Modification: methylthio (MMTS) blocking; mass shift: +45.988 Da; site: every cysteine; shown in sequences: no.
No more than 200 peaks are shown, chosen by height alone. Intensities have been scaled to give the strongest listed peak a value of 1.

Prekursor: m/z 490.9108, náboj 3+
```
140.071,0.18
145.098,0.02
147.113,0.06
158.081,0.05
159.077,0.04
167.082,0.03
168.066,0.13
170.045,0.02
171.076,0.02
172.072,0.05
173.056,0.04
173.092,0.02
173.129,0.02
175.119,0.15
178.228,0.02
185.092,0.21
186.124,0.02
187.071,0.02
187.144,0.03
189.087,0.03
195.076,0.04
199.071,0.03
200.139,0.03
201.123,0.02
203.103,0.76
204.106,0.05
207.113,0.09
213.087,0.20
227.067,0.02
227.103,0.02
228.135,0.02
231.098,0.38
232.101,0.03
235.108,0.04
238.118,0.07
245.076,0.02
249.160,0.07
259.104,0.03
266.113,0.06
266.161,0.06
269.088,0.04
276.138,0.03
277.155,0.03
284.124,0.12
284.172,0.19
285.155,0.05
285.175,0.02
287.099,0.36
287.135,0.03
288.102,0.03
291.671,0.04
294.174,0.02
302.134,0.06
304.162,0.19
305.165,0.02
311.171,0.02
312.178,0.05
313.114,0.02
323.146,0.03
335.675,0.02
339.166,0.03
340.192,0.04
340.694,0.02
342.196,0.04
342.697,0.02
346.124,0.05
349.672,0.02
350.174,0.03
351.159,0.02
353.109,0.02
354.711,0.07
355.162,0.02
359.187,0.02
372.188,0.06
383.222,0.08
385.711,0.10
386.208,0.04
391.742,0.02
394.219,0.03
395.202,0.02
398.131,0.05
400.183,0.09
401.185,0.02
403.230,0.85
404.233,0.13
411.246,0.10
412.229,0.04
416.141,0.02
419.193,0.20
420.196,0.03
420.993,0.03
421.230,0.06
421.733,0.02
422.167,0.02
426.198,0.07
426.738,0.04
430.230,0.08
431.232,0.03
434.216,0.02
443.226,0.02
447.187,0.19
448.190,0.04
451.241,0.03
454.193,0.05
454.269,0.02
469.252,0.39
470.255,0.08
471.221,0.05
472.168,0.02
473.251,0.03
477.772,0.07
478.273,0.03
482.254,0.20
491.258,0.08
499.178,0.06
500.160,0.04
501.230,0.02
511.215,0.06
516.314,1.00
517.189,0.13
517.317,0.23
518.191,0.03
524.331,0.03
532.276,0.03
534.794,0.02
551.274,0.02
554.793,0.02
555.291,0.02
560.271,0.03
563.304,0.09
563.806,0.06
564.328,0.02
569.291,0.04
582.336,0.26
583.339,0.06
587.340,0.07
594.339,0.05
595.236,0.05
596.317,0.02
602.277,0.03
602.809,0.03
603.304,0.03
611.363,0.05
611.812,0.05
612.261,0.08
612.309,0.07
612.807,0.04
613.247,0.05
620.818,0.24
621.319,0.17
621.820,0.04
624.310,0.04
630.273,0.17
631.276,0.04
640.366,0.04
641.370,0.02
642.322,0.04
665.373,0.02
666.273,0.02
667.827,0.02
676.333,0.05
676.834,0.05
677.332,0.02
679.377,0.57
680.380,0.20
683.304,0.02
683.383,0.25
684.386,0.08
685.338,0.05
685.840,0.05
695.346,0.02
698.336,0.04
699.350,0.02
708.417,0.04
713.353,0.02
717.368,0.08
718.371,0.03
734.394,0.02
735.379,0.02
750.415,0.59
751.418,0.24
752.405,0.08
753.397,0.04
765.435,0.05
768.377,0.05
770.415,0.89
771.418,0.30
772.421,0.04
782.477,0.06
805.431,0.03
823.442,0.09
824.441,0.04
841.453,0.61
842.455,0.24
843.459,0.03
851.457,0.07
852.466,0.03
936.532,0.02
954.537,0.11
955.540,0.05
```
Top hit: TEDGNLASTLGQHK, near certain, 99%
Chemical formula: C60H99N19O24
Calculated monoisotopic mass: 1469.7110 Da
Error: -0.3 ppm
Share of listed intensity explained: 48%
Bonds covered: 13 of 13
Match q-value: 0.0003
Neutral mass: 1469.711 Da
Cleavage: one end was not made by the enzyme
Order not shown by the fragments: none
Peaks accounted for:
y1+: 147.11
int. AS: 159.08
int. ST-H2O: 171.08
int. GN: 172.07
int. DG: 173.06
int. ST: 189.09
int. NL-CO: 200.14
a2+: 203.10
a2+ isotope: 204.11
b2-H2O+: 213.09
int. ED-H2O: 227.07
int. NL: 228.14
b2+: 231.10
b2+ isotope: 232.10
int. ED: 245.08
y2-H2O+: 266.16
y2+: 284.17
int. GNL: 285.16
y2+ isotope: 285.18
int. DGN: 287.10
int. DGN isotope: 288.10
y5++: 291.67
int. GQH: 323.15
y6++: 342.20
y6++ isotope: 342.70
b3+: 346.12
y7++: 385.71
y3-H2O+: 394.22
y3-NH3+: 395.20
int. DGNL: 400.18
int. DGNL isotope: 401.19
y3+: 412.23
int. EDGN: 416.14
y8++: 421.23
y8++ isotope: 421.73
y4-H2O+: 451.24
y4+: 469.25
y4+ isotope: 470.26
y9++: 477.77
y9++ isotope: 478.27
b5-H2O+: 499.18
b5-NH3+: 500.16
b5+: 517.19
b5+ isotope: 518.19
y10++: 534.79
y11-NH3++: 554.79
y11-NH3++ isotope: 555.29
y11++: 563.30
y11++ isotope: 563.81
y5+: 582.34
y5+ isotope: 583.34
a6+: 602.28
y12-H2O++: 611.81
b6-H2O+: 612.26
y12-NH3++: 612.31
y12-NH3++ isotope: 612.81
b6-NH3+: 613.25
y12++: 620.82
y12++ isotope: 621.32
y12++ 2nd isotope: 621.82
b6+: 630.27
b6+ isotope: 631.28
y6-H2O+: 665.37
y13-H2O++: 676.33
y13-H2O++ isotope: 676.83
y13-H2O++ 2nd isotope: 677.33
b7-H2O+: 683.30
y6+: 683.38
y6+ isotope: 684.39
y13++: 685.34
y13++ isotope: 685.84
y7-H2O+: 752.41
y7+: 770.42
y7+ isotope: 771.42
y7+ 2nd isotope: 772.42
y8-H2O+: 823.44
y8-H2O+ isotope: 824.44
y8+: 841.45
y8+ isotope: 842.46
y8+ 2nd isotope: 843.46
y9-H2O+: 936.53
y9+: 954.54
y9+ isotope: 955.54

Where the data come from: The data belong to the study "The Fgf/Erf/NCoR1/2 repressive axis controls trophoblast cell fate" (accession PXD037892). The sample under study is from Mus musculus. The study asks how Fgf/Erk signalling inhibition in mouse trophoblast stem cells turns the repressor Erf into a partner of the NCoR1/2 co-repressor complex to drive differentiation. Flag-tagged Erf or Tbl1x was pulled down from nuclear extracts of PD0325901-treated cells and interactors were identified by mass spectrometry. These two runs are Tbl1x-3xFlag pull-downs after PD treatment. Sample conditions: strain: TSGFP trophoblast stem cell line; material: trophoblast stem cells; genotype: Tbl1x-3xFlag overexpression; treatment: PD0325901; dose: 3 µM; extract: anti-FLAG co-immunoprecipitation of nuclear extract, on-bead digest; method: Orbitrap Fusion Lumos. Proteins were subjected to digestion with trypsin. MS/MS fragmentation: HCD.